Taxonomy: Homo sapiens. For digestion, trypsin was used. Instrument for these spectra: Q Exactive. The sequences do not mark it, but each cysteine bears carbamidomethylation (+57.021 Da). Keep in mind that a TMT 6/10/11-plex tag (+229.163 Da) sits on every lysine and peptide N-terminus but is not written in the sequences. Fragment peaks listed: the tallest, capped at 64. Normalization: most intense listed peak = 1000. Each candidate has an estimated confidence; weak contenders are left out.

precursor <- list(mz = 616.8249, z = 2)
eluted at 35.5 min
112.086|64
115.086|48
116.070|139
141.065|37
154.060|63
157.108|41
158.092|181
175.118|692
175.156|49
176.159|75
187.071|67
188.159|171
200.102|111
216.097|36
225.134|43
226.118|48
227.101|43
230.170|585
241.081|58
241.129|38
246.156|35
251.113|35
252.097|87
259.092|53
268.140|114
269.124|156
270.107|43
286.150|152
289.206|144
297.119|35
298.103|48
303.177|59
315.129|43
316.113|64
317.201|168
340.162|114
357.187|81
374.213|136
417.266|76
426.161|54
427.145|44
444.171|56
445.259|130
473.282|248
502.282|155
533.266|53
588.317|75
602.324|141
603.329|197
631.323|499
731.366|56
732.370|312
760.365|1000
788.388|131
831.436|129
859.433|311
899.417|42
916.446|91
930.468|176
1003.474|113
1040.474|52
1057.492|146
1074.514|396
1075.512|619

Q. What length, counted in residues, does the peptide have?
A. It has 9 residues.

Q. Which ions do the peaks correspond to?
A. 175.12 -> y1; 303.18 -> y2; 374.21 -> y3; 473.28 -> y4; 602.32 -> y5; 731.37 -> y6; 788.39 -> y7; 916.45 -> y8; 317.20 -> b1; 445.26 -> b2; 502.28 -> b3; 631.32 -> b4; 760.37 -> b5; 859.43 -> b6; 930.47 -> b7; 157.11 -> y1-H2O; 158.09 -> y1-NH3; 286.15 -> y2-NH3; 357.19 -> y3-NH3; 899.42 -> y8-NH3; 289.21 -> a1; 417.27 -> a2; 603.33 -> a4; 732.37 -> a5; 831.44 -> a6; 187.07 -> internal GE; 200.10 -> internal AQ; 241.08 -> internal EE-H2O; 259.09 -> internal EE; 297.12 -> internal QGE-H2O; 298.10 -> internal GEE-H2O; 315.13 -> internal QGE; 316.11 -> internal GEE; 444.17 -> internal QGEE; 112.09 -> immonium R-NH3; 230.17 -> tag ion

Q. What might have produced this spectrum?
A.
#1 SQGEEVAQR	very high

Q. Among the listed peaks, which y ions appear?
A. y1, y2, y3, y4, y5, y6, y7 and y8.